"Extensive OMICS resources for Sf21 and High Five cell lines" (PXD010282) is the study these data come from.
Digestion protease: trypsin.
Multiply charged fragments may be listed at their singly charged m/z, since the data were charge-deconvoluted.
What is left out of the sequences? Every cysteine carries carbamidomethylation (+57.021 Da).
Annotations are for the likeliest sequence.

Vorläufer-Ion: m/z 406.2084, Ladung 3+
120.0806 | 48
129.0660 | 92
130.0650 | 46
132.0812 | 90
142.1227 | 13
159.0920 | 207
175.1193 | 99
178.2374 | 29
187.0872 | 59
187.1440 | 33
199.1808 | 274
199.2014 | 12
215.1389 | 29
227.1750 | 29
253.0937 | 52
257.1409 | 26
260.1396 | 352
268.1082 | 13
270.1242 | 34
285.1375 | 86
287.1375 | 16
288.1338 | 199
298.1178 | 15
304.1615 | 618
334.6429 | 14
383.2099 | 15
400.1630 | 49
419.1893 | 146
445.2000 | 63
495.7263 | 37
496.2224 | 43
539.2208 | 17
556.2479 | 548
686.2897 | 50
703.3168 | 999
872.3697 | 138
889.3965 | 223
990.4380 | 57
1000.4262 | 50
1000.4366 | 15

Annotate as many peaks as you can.
ion	m/z
y1+ +R	175.1193
y2+ +E	304.1615
y3+ +D	419.1893
y4+ +H	556.2479
y5+ +F	703.3168
y6+ +W	889.3965
y6++	445.2000
y7+ +T	990.4380
y7++	495.7263
b2+ +LL	227.1750
y2-NH3+	287.1375
y4-NH3+	539.2208
y5-NH3+	686.2897
y6-NH3+	872.3697
a2+	199.1808
int(LT-CO)	187.1440
int(LT)	215.1389
int(HD)	253.0937
int(FH-CO)	257.1409
int(TW-CO)	260.1396
int(TW-H2O)	270.1242
int(FH)	285.1375
int(TW)	288.1338
int(FHD)	400.1630
imm. F	120.0806
imm. W	159.0920

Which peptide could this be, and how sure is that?
LLTWFHDER
Confidence: very strong, 99%
Also possible: none in contention